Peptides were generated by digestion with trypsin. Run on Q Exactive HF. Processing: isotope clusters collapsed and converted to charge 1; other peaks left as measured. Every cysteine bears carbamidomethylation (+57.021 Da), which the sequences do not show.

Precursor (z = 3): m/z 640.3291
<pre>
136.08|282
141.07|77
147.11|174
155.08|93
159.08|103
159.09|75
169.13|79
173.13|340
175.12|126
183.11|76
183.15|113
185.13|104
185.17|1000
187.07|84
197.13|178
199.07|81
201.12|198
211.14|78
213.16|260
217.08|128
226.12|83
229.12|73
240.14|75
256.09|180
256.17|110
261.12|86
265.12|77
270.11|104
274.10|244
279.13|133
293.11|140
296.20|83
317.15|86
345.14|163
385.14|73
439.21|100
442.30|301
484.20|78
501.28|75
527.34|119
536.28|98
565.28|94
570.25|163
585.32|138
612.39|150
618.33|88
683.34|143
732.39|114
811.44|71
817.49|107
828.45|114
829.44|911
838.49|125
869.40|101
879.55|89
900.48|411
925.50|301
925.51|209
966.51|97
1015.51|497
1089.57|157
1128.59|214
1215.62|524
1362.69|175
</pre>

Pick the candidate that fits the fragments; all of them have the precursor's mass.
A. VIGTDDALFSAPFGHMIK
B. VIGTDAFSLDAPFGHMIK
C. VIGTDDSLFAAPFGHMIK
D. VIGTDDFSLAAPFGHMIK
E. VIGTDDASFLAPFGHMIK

B, that is, VIGTDAFSLDAPFGHMIK. A count of matched b and y ions gives 6 for A, 10 for B, 6 for C, 6 for D and 6 for E.

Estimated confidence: 0.99
Marked peaks:
147.11,y1
185.17,a2
213.16,b2
256.09,internal-GTD-H2O
274.10,internal-GTD
345.14,internal-GTDA
439.21,internal-PFGH
570.25,internal-PFGHM
585.32,y5
683.34,internal-PFGHMI
732.39,y6
829.44,y7
900.48,y8
1015.51,y9
1128.59,y10
1215.62,y11
1362.69,y12